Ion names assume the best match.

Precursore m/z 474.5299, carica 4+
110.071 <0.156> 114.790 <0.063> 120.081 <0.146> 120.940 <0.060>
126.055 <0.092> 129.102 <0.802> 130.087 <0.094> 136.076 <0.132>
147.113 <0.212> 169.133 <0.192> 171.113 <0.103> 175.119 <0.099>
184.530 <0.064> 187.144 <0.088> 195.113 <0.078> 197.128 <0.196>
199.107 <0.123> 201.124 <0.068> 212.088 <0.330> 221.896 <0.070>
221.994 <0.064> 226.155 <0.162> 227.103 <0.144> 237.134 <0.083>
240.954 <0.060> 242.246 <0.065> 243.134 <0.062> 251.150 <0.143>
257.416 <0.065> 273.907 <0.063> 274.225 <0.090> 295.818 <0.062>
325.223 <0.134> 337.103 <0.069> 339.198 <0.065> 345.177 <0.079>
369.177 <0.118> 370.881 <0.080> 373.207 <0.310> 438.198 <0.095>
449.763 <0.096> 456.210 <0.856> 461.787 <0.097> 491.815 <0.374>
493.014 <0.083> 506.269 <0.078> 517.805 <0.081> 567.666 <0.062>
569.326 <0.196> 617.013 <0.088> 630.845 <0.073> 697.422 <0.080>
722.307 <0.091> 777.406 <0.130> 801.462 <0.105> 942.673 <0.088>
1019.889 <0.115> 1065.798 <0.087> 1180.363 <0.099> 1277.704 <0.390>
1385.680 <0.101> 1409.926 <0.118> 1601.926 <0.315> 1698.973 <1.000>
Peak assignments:
| m/z | ion |
|---|---|
| 147.113 | y1 +K |
| 373.207 | y3 +PE |
| 569.326 | y5 +PV |
| 697.422 | y6 +K |
| 461.787 | y8^2+ +PK |
| 1277.704 | y11 +PEE |
| 1601.926 | y14 +PKV |
| 801.462 | y14^2+ |
| 1698.973 | y15 +P |
| 449.763 | y16^4+ +P |
| 197.128 | b2 +VP |
| 129.102 | y1-H2O |
| 130.087 | y1-NH3 |
| 630.845 | y11-NH3^2+ |
| 169.133 | a2 |
| 325.223 | PKV internal |
ID: VPPPKVPEEPKKPVPEK [99%]
Mods: none
Chemical formula: C89H147N21O24
Matched intensity: 43%
Protein match: Titin (TTN, Q8WZ42)
Location: 10530-10546
Taxon: Homo sapiens
Measured neutral mass: 1894.090 Da
Order taken from the database: P4-V6, P7-E9, P10-K11, P13-V14, P15-E16

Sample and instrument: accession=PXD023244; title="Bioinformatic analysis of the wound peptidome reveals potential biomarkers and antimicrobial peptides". The sample was obtained from Homo sapiens. The study characterizes the low molecular weight peptidome of human wound fluids (sterile acute drainage fluid after mastectomy, and dressing fluid from non-infected and infected facial skin graft wounds) to find biomarkers and antimicrobial peptides. Wound fluid mixed with 8 M urea plus RapiGest, 30 kDa cut-off filtration, filtrate peptides analysed by C18 nanoLC-MS/MS on Orbitrap Fusion or Q Exactive HF-X, top-20 data-dependent acquisition, label free. Sample details: material: wound fluid; method: Q Exactive HF-X, label free, data-dependent acquisition. No enzymatic digestion preceded the measurement of these peptides.